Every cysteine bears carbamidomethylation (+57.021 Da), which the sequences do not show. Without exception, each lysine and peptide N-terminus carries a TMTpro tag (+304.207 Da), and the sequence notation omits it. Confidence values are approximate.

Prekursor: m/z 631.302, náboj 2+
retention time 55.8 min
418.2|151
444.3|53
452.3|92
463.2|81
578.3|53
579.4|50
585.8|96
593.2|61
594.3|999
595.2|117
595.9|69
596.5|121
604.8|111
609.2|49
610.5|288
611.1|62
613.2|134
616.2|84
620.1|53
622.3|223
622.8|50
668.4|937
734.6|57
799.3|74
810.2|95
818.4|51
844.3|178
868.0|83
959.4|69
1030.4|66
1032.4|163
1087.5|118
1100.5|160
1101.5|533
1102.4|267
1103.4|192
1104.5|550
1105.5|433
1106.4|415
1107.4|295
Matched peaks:
  463.2 y4
  594.3 y5 +M
  810.2 y7 +TD
  452.3 b1 +F
  668.4 b3 +TD
  799.3 b4 +M
  959.4 b5 +C
  1087.5 b7 +GA
  622.3 precursor-H2O++
  595.2 y5 13C
Proposed peptides:
1. FTDMCGAR (0.99)
Modified residues: only the fixed ones
Source protein: Phosphoribosylformylglycinamidine synthase subunit PurL (purL, A0A291QBA2)
Organism: Streptomyces formicae
Observed mass: 1260.589 Da

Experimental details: Biological source: Streptomyces formicae. Sample details: material: whole-cell biomass; medium: SFM agar; time: 5 days growth. The peptides result from digestion with trypsin. Instrument = Orbitrap Eclipse; fragmentation = CID. Low-resolution MS/MS; allow 0.5 m/z on fragment masses.